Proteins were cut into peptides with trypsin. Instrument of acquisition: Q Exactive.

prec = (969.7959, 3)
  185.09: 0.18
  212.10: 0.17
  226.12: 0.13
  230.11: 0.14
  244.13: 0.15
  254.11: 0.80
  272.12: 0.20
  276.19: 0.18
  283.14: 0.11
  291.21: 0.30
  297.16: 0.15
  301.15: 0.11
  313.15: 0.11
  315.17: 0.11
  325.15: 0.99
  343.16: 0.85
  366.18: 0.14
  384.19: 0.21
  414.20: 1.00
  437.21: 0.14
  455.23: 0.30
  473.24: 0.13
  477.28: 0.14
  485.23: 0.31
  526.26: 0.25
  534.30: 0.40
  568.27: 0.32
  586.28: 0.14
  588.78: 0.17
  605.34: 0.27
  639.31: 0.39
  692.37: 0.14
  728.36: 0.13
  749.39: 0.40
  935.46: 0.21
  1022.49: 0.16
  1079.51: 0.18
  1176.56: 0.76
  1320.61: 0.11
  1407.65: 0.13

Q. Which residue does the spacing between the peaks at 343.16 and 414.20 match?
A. The observed gap, 71.04, agrees with the residue mass of alanine (A), 71.04.

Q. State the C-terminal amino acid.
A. It is lysine (K).

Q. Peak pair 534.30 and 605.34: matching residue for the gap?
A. gap=71.04; residue=alanine (A); residue mass=71.04

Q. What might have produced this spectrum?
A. (ac)-AASAAATAAASAATAASAASGSPGSGEGSAGGEK(itraq4) - high

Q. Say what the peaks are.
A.
185.09  b2
212.10  int(ASA-H2O)
230.11  int(ASA)
244.13  a3
254.11  b3-H2O
272.12  b3
291.21  y1
301.15  int(ASAA)
315.17  a4
325.15  b4-H2O
343.16  b4
414.20  b5
477.28  y3
485.23  b6
534.30  y4
568.27  b7-H2O
586.28  b7
588.78  y12(2+)
605.34  y5
639.31  b8-H2O
692.37  y6
728.36  b9
749.39  y7
935.46  y9
1022.49  y10
1079.51  y11
1176.56  y12
1320.61  y14
1407.65  y15

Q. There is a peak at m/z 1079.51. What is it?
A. m/z 1079.51 represents y11, namely the last 11 residues (GSGEGSAGGEK), charge 1+.

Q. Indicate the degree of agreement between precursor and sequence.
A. Error in ppm: +1.6 (calculated m/z 969.7943).

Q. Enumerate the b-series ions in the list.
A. b2, b3, b4, b5, b6, b7 and b9.

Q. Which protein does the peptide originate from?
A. Transcription intermediary factor 1-beta (Trim28, Q62318), residues 2 to 35.